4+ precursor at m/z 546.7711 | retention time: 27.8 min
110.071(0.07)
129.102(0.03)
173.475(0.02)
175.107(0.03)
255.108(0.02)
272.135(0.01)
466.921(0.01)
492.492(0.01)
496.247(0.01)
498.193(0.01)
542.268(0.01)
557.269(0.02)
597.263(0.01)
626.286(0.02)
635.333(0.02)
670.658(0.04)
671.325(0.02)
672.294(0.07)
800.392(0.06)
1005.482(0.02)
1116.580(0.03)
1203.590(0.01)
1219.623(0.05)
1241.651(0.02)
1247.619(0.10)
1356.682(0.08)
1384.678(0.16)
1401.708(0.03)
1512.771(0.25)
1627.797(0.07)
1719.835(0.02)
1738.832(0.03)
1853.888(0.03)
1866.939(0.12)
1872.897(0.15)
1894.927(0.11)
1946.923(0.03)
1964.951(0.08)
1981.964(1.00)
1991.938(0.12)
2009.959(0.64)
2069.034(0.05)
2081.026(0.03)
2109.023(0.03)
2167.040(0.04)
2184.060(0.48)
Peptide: DRPFERTITMHKDSTGHVG
Assignment confidence: secure, 99%
PTMs: none | Formula: C92H146N30O30S | Mass error: +0.5 ppm | From protein: Syntenin-1 (SDCBP, O00560) | Protein positions: 192-210 | Order taken from the database: P3-T9, S14-G16
Labelled peaks:
175.107 → y2
557.269 → y6
672.294 → y7
800.392 → y8
2069.034 → y18
272.135 → b2
1116.580 → b9
1247.619 → b10
1384.678 → b11
1512.771 → b12
1627.797 → b13
1872.897 → b16
2009.959 → b17
1005.482 → b17 2+
670.658 → b17 3+
2109.023 → b18
1894.927 → y17-H2O
255.108 → b2-NH3
1991.938 → b17-H2O
1219.623 → a10
1356.682 → a11
1981.964 → a17
2081.026 → a18
542.268 → precursor-H2O 4+
2184.060 → precursor
110.071 → Imm-H

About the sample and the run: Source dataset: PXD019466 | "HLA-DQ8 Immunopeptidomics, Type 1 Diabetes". The sample is from Homo sapiens. The sample: material: B lymphoblastoid cells (EBV-transformed), HLA-DQ8 immunopurified peptides; extract: anti-HLA-DQ immunoaffinity, acid elution. A protease was not used on the sample before the peptides were measured. Acquisition was done on Orbitrap Fusion.